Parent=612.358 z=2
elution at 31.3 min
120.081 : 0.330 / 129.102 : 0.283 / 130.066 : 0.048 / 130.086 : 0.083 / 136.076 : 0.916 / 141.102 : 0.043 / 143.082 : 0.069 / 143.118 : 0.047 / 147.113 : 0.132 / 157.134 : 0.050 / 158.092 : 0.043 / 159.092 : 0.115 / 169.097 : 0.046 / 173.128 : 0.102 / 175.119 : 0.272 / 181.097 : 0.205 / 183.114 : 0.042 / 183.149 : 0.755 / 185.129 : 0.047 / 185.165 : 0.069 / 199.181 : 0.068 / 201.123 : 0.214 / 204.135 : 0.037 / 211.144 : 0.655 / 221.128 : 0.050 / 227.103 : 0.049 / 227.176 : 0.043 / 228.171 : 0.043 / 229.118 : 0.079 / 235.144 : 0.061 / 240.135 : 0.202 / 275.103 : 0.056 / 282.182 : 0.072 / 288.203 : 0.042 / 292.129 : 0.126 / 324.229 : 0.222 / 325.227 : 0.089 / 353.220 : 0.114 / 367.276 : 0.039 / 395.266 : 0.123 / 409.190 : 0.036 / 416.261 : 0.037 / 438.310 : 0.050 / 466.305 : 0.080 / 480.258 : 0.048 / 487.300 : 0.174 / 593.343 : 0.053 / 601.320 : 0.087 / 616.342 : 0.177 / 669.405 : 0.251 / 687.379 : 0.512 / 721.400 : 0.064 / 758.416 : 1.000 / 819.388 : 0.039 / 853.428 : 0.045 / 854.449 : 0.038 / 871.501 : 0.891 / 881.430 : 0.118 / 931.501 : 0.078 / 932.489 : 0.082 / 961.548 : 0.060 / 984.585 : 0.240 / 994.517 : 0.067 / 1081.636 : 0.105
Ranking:
- AAPLLAAEAQLR (near certain)
PTMs: none
Intensity explained: 43%
Backbone bonds with an ion: 10 of 11
From protein: Arylacetamide deacetylase (AADAC, A0A8V0X9N3)
Residues whose order the peaks leave open: none
What each peak is:
120.081 : 0.330 "?" / 129.102 : 0.283 "?" / 130.066 : 0.048 "?" / 130.086 : 0.083 "?" / 136.076 : 0.916 "?" / 141.102 : 0.043 "?" / 143.082 : 0.069 "b2+" / 143.118 : 0.047 "?" / 147.113 : 0.132 "?" / 157.134 : 0.050 "?" / 158.092 : 0.043 "y1-NH3+" / 159.092 : 0.115 "?" / 169.097 : 0.046 "?" / 173.128 : 0.102 "?" / 175.119 : 0.272 "y1+" / 181.097 : 0.205 "?" / 183.114 : 0.042 "?" / 183.149 : 0.755 "?" / 185.129 : 0.047 "?" / 185.165 : 0.069 "?" / 199.181 : 0.068 "?" / 201.123 : 0.214 "?" / 204.135 : 0.037 "?" / 211.144 : 0.655 "?" / 221.128 : 0.050 "?" / 227.103 : 0.049 "?" / 227.176 : 0.043 "?" / 228.171 : 0.043 "?" / 229.118 : 0.079 "?" / 235.144 : 0.061 "?" / 240.135 : 0.202 "b3+" / 275.103 : 0.056 "?" / 282.182 : 0.072 "int(APL)" / 288.203 : 0.042 "y2+" / 292.129 : 0.126 "?" / 324.229 : 0.222 "int(PLL)" / 325.227 : 0.089 "a4+" / 353.220 : 0.114 "b4+" / 367.276 : 0.039 "?" / 395.266 : 0.123 "int(APLL)" / 409.190 : 0.036 "?" / 416.261 : 0.037 "y3+" / 438.310 : 0.050 "a5+" / 466.305 : 0.080 "b5+" / 480.258 : 0.048 "?" / 487.300 : 0.174 "y4+" / 593.343 : 0.053 "?" / 601.320 : 0.087 "?" / 616.342 : 0.177 "y5+" / 669.405 : 0.251 "?" / 687.379 : 0.512 "y6+" / 721.400 : 0.064 "?" / 758.416 : 1.000 "y7+" / 819.388 : 0.039 "?" / 853.428 : 0.045 "?" / 854.449 : 0.038 "?" / 871.501 : 0.891 "y8+" / 881.430 : 0.118 "?" / 931.501 : 0.078 "?" / 932.489 : 0.082 "?" / 961.548 : 0.060 "?" / 984.585 : 0.240 "y9+" / 994.517 : 0.067 "?" / 1081.636 : 0.105 "y10+"

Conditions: The sample was obtained from Gallus gallus. Conditions of this sample: material: enrichment culture cell pellet from caecal digesta; treatment: 13C-labelled myo-inositol, 1 mM; dose: 1 mM; time: 8 hour incubation; medium: anaerobic minimal medium, 39 °C. Protease: trypsin. These are HCD spectra acquired on Q Exactive HF.